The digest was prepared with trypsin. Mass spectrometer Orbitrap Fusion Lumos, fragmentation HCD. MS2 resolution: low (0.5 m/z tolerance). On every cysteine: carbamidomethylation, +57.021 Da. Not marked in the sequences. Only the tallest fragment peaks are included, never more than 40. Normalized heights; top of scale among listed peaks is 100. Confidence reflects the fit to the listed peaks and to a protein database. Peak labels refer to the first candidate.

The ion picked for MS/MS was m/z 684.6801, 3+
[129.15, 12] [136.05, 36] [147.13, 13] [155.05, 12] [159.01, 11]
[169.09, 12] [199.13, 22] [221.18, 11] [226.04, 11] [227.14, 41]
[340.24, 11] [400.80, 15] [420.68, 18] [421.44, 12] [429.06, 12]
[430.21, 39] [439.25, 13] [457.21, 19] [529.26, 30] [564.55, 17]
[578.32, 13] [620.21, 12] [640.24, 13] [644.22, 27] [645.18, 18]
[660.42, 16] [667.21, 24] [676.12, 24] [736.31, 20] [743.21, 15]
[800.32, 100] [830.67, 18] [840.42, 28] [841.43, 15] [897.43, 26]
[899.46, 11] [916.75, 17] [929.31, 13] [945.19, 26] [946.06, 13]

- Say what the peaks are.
  430.21  y4
529.26  y5
644.22  y6
840.42  y8
420.68  y8++
897.43  y9
640.24  y14++
830.67  y18++
916.75  y20++
945.19  y21++
221.18  b2
620.21  b6
578.32  b13++
136.05  immonium Y
841.43  y8 13C

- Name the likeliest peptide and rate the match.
  YGGDARPGPGGGLGPVDVPSAR
Confidence: 0.99

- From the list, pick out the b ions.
  b2, b6 and b13.